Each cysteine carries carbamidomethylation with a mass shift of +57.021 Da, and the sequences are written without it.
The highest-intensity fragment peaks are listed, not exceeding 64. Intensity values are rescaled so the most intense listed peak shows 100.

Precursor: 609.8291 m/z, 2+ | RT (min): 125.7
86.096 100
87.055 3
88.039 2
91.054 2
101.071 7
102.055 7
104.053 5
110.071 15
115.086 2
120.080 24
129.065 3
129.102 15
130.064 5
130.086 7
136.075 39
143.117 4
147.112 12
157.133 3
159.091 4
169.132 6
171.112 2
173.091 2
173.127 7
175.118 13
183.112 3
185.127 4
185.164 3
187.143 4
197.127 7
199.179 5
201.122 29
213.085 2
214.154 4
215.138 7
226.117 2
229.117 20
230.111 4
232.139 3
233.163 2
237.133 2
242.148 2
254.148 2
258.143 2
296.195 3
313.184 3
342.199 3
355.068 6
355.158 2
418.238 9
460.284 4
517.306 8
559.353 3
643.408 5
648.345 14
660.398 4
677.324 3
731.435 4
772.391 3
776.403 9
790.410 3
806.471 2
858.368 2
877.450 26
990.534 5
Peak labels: L/I immonium = 86.096, a1 = 88.039, Q immonium = 101.071, M immonium = 104.053, y1 = 175.118, internal-IT-CO = 187.143, internal-IT-H2O = 197.127, a2 = 201.122, internal-IT = 215.138, b2 = 229.117, internal-TQ = 230.111, y2 = 232.139, b3 = 342.199, y4 = 418.238, y5 = 517.306, y6 = 648.345, y7 = 776.403, y8 = 877.450, y9 = 990.534
Candidate peptides:
1. DLITQMVSVGR [0.99]
Modified residues: none
Calculated monoisotopic mass: 1217.6438 Da
Bonds covered: 8 of 10
Neutral mass: 1217.644 Da
Order not shown by the fragments: D1-L2, S8-V9

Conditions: Sampled organism(s): Sparus aurata. Recorded for this sample: material: skin mucus; treatment: hypoxia. The proteins had been digested by trypsin. Instrument for these spectra: Q Exactive.